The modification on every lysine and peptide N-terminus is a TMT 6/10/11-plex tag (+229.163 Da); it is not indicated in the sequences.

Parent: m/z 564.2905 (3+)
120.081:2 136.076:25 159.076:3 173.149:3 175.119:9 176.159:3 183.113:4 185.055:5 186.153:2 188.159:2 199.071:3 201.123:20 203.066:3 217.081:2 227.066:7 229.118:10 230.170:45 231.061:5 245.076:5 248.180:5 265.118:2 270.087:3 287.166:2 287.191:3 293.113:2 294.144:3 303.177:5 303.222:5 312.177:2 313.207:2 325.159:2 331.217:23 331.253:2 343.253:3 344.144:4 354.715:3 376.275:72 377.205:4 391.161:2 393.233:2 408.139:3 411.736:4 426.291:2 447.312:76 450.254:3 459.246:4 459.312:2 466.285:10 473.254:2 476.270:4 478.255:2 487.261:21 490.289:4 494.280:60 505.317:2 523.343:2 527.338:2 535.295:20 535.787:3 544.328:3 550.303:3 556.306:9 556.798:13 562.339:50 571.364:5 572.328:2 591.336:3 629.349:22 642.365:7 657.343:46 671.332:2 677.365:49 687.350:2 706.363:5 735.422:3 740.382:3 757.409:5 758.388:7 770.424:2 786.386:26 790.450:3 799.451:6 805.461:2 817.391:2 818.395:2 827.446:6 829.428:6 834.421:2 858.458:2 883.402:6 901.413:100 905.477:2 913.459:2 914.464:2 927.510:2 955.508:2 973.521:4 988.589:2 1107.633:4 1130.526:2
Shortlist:
* TYYEDLDDAK | almost certain
Modified residues: only the fixed ones; Formula: C70[13C]8H117N13[15N]2O26; Calculated mass: 1689.8503 Da; Error: -0.4 ppm; Bonds covered: 9 of 9; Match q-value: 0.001; Measured neutral mass: 1689.850 Da
Assignments: 136.076 (imm Y), 201.123 (internal-DL-CO), 203.066 (internal-DD-CO), 217.081 (internal-ED-CO), 227.066 (internal-ED-H2O), 229.118 (internal-DL), 230.170 (intact tag), 231.061 (internal-DD), 245.076 (internal-ED), 265.118 (internal-YE-CO), 293.113 (internal-YE), 303.222 (a1), 331.217 (b1), 344.144 (internal-DLD), 376.275 (y1), 408.139 (internal-YED), 447.312 (y2), 466.285 (a2), 476.270 (b2-H2O), 494.280 (b2), 544.328 (y3-H2O), 562.339 (y3), 629.349 (a3), 657.343 (b3), 677.365 (y4), 758.388 (a4), 786.386 (b4), 790.450 (y5), 883.402 (b5-H2O), 901.413 (b5), 905.477 (y6)

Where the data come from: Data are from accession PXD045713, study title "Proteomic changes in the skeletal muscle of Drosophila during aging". The analysed material came from Drosophila melanogaster. Sample details: run type: fraction series; strain: w1118; material: thorax (skeletal muscle), male; mixed conditions: age 1 week and 8 weeks; fraction: 1. The digest was prepared with trypsin. Mass spectrometer: Orbitrap Fusion. Fragmentation method: HCD.